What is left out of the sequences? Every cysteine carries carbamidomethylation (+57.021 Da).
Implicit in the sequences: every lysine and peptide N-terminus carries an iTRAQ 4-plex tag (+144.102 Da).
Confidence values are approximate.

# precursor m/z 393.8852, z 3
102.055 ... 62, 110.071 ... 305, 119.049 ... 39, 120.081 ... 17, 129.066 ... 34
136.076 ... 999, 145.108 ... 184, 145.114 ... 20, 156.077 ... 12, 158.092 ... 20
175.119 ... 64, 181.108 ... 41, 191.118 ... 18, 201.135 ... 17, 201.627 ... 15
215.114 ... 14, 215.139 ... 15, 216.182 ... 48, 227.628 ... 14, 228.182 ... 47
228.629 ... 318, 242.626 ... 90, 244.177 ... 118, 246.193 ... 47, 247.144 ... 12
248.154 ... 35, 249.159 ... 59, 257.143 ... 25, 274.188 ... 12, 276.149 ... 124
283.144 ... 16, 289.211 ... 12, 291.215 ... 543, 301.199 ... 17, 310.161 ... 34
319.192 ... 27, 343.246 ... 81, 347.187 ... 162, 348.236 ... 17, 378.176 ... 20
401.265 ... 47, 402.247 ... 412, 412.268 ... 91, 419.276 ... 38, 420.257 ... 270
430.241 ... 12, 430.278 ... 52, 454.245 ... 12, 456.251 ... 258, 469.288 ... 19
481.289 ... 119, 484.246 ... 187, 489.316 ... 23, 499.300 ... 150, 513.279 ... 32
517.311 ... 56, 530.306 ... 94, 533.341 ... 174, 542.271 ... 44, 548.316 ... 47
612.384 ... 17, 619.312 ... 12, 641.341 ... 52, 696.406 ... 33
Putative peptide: MAHYLEK (confident)
Mods: only the fixed ones; Bonds covered: 6 of 6; Species: Mus musculus; Precursor neutral mass: 1178.634 Da
Assignments: [(136.076, "immonium Y"), (291.215, "y1"), (402.247, "y2-H2O"), (110.071, "immonium H"), (420.257, "y2"), (456.251, "a3"), (484.246, "b3"), (145.108, "intact tag"), (533.341, "y3"), (347.187, "b2"), (276.149, "b1"), (242.626, "b3++"), (102.055, "immonium E"), (248.154, "a1"), (696.406, "y4"), (319.192, "a2"), (201.627, "y2-H2O++"), (274.188, "y1-NH3")]

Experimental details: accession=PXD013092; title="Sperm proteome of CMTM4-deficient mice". Sample from Mus musculus. Protein cleavage by trypsin. The instrument used was Q Exactive.